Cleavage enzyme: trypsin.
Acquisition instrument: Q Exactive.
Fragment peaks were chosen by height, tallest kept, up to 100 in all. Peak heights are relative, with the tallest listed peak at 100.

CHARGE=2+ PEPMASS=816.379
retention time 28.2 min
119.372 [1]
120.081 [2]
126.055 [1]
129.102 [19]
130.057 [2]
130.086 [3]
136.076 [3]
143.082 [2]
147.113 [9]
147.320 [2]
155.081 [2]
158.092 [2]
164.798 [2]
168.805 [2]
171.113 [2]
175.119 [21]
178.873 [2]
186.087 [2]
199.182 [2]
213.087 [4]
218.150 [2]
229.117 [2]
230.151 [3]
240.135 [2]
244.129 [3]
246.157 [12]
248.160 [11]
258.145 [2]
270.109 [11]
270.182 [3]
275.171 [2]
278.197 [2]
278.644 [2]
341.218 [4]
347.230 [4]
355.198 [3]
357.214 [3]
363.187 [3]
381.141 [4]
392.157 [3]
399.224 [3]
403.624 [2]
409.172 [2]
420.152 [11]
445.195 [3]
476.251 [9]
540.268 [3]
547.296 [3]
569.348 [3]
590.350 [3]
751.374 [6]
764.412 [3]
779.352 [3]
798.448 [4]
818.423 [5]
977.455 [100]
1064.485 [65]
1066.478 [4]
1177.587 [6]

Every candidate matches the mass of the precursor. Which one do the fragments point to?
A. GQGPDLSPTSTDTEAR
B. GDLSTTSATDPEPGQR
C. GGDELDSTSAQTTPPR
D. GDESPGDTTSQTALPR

GQGPDLSPTSTDTEAR, candidate A. A count of matched b and y ions gives 7 for A, 1 for B, 1 for C and 1 for D.

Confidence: 0.99
Assignments: 155.081 [internal-GP] | 158.092 [a2] | 175.119 [y1] | 186.087 [b2] | 213.087 [internal-PD] | 229.117 [internal-DL] | 246.157 [y2] | 270.109 [internal-GPD] | 399.224 [internal-LSPT] | 476.251 [y4] | 779.352 [y7] | 977.455 [y9] | 1064.485 [y10]